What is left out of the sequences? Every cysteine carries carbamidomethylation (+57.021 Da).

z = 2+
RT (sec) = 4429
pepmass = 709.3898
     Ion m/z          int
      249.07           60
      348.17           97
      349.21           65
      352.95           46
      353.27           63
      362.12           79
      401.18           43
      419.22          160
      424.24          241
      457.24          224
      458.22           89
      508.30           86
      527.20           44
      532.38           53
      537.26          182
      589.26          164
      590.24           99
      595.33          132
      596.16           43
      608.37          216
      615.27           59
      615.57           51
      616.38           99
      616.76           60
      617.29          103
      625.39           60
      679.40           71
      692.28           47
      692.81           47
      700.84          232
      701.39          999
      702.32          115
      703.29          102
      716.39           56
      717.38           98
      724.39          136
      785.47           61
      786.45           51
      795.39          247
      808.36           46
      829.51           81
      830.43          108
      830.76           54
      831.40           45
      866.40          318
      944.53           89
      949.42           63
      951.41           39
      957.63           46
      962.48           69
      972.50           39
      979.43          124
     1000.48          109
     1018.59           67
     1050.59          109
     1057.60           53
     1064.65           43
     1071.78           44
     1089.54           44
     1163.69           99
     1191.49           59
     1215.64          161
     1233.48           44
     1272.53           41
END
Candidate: (-17.03)-QHVLQLTGTPGVGK
Estimated confidence: 99%
Other contenders: none
Modified residues: cyclisation to pyroglutamate on the N-terminus; Intensity explained: 15%; Bond coverage: 7 of 13; Residues the ladder does not order: Q1-H2, G8-T9, P10-K14
Peak identities: {"457.24": "y5+", "615.27": "y7+", "716.39": "y8+", "829.51": "y9+", "957.63": "y10+", "249.07": "b2+", "348.17": "b3+", "589.26": "b5+", "785.47": "b7-H2O+", "944.53": "b9-NH3+", "458.22": "y5+ M+1"}

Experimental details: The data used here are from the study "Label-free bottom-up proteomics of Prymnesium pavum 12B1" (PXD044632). Sample organism: Prymnesium parvum. Conditions of this sample: strain: 12B1; material: lyophilized cell pellet; extract: tryptic peptides (urea/SDS lysate). The digesting enzyme was trypsin. The spectra come from Orbitrap Fusion, and fragmentation was by CID. The fragment scans are low resolution (about ±0.5 m/z).